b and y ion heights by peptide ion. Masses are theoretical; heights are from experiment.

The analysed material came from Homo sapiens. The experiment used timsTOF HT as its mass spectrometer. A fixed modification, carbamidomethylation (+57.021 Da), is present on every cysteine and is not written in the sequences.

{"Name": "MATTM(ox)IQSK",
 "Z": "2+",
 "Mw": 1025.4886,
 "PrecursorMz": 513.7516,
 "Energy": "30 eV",
 "peak_list": [[362.203, 62, "y(3)"], [475.287, 100, "y(4)"], [622.323, 46, "y(5)"], [723.371, 88, "y(6)"], [824.418, 85, "y(7)"], [895.455, 51, "y(8)"]]}

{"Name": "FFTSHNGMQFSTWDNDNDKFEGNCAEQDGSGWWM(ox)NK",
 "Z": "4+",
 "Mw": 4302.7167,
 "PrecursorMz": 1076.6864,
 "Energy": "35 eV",
 "peak_list": [[261.156, 47, "y(2)"], [408.191, 28, "y(3)"], [525.727, 47, "b(9)++"], [594.270, 64, "y(4)"], [599.261, 87, "b(10)++"], [612.759, 58, "y(10)++"], [677.280, 68, "y(11)++"], [712.799, 50, "y(12)++"], [780.350, 25, "y(5)"], [837.371, 24, "y(6)"], [922.388, 30, "b(8)"], [981.425, 47, "y(8)"], [1050.446, 27, "b(9)"], [1072.924, 100, "b(18)++"], [1096.452, 34, "y(9)"], [1194.984, 58, "y(20)++"], [1224.510, 53, "y(10)"], [1284.547, 71, "b(11)"], [1303.537, 54, "b(22)++"], [1360.559, 29, "b(23)++"], [1367.032, 51, "y(23)++"]]}

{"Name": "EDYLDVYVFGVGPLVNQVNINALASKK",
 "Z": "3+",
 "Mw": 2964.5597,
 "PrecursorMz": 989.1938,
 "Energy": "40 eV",
 "peak_list": [[408.140, 51, "b(3)"], [433.277, 20, "y(4)"], [521.224, 23, "b(4)"], [617.398, 44, "y(6)"], [636.251, 46, "b(5)"], [650.373, 45, "y(12)++"], [699.907, 31, "y(13)++"], [731.441, 27, "y(7)"], [735.320, 75, "b(6)"], [804.975, 32, "y(15)++"], [833.486, 62, "y(16)++"], [883.020, 38, "y(17)++"], [898.383, 27, "b(7)"], [911.531, 46, "y(18)++"], [958.568, 27, "y(9)"], [985.065, 100, "y(19)++"], [997.451, 70, "b(8)"], [1034.599, 38, "y(20)++"], [1116.131, 68, "y(21)++"], [1144.520, 38, "b(9)"], [1165.665, 68, "y(22)++"], [1279.721, 58, "y(24)++"], [1361.252, 49, "y(25)++"]]}

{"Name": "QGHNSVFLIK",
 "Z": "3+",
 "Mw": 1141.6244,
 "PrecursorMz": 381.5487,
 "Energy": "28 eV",
 "peak_list": [[260.197, 41, "y(2)"], [323.146, 62, "b(3)"], [373.281, 83, "y(3)"], [437.189, 93, "b(4)"], [520.349, 54, "y(4)"], [524.221, 100, "b(5)"], [619.418, 46, "y(5)"], [623.290, 64, "b(6)"], [706.450, 27, "y(6)"], [770.358, 41, "b(7)"], [820.493, 26, "y(7)"]]}

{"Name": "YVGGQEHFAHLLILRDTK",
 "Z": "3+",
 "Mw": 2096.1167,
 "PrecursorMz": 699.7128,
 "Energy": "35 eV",
 "peak_list": [[248.160, 11, "y(2)"], [263.139, 19, "b(2)"], [320.160, 9, "b(3)"], [363.187, 22, "y(3)"], [377.182, 8, "b(4)"], [386.175, 8, "b(7)++"], [429.774, 5, "y(7)++"], [486.316, 10, "y(8)++"], [519.289, 11, "y(4)"], [554.846, 16, "y(9)++"], [563.757, 18, "b(10)++"], [620.299, 19, "b(11)++"], [632.373, 24, "y(5)"], [634.283, 10, "b(6)"], [663.898, 11, "y(11)++"], [676.841, 17, "b(12)++"], [732.428, 24, "y(12)++"], [733.383, 9, "b(13)++"], [745.457, 28, "y(6)"], [771.342, 8, "b(7)"], [796.949, 6, "y(13)++"], [858.541, 27, "y(7)"], [860.978, 10, "y(14)++"], [867.976, 9, "b(15)++"], [889.489, 7, "y(15)++"], [918.000, 100, "y(16)++"], [918.410, 6, "b(8)"], [925.489, 8, "b(16)++"], [967.534, 27, "y(17)++"], [971.625, 6, "y(8)"], [976.013, 8, "b(17)++"], [989.448, 11, "b(9)"], [1108.684, 7, "y(9)"], [1126.506, 5, "b(10)"], [1179.721, 12, "y(10)"], [1326.789, 7, "y(11)"], [1463.848, 6, "y(12)"]]}

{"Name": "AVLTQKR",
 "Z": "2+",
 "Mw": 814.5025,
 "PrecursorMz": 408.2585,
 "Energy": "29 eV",
 "peak_list": [[284.197, 8, "b(3)"], [303.214, 7, "y(2)"], [431.272, 29, "y(3)"], [532.320, 45, "y(4)"], [645.404, 100, "y(5)"], [744.473, 6, "y(6)"]]}

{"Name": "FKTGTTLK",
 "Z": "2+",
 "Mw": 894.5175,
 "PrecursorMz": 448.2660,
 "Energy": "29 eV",
 "peak_list": [[260.197, 18, "y(2)"], [276.171, 29, "b(2)"], [361.245, 27, "y(3)"], [377.218, 8, "b(3)"], [462.292, 18, "y(4)"], [519.314, 20, "y(5)"], [620.361, 100, "y(6)"], [636.335, 21, "b(6)"], [748.456, 21, "y(7)"], [749.419, 38, "b(7)"]]}

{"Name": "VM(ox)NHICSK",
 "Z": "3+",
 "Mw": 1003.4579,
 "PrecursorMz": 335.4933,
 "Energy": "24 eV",
 "peak_list": [[322.663, 64, "y(5)++"], [361.154, 37, "b(3)"], [394.175, 63, "y(3)"], [507.260, 100, "y(4)"], [644.318, 69, "y(5)"]]}

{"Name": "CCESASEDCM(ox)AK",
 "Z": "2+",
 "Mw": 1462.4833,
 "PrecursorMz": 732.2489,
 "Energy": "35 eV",
 "peak_list": [[321.069, 76, "b(2)"], [525.216, 72, "y(4)"], [537.143, 100, "b(4)"], [608.180, 60, "b(5)"], [640.243, 43, "y(5)"], [695.212, 46, "b(6)"], [769.286, 32, "y(6)"], [824.255, 62, "b(7)"], [856.318, 96, "y(7)"], [927.355, 47, "y(8)"], [1014.387, 44, "y(9)"], [1099.312, 54, "b(9)"], [1143.429, 48, "y(10)"]]}

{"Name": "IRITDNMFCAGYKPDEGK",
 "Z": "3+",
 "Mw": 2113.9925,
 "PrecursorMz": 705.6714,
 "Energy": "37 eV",
 "peak_list": [[270.192, 81, "b(2)"], [496.255, 71, "b(8)++"], [545.257, 37, "y(5)"], [562.756, 34, "y(10)++"], [673.352, 41, "y(6)"], [713.394, 100, "b(6)"], [844.435, 56, "b(7)"], [893.436, 44, "y(8)"], [964.473, 40, "y(9)"], [991.503, 37, "b(8)"], [1442.656, 49, "b(12)"]]}

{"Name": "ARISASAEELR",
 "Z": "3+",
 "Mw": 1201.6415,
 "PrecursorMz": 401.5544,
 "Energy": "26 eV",
 "peak_list": [[417.246, 97, "y(3)"], [428.262, 50, "b(4)"], [499.299, 46, "b(5)"], [546.288, 41, "y(4)"], [586.331, 64, "b(6)"], [617.325, 46, "y(5)"], [657.368, 100, "b(7)"], [704.357, 26, "y(6)"]]}

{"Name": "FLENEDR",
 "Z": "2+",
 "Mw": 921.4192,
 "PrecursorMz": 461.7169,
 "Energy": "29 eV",
 "peak_list": [[261.160, 25, "b(2)"], [290.146, 24, "y(2)"], [419.188, 22, "y(3)"], [533.231, 99, "y(4)"], [662.274, 100, "y(5)"], [775.358, 77, "y(6)"]]}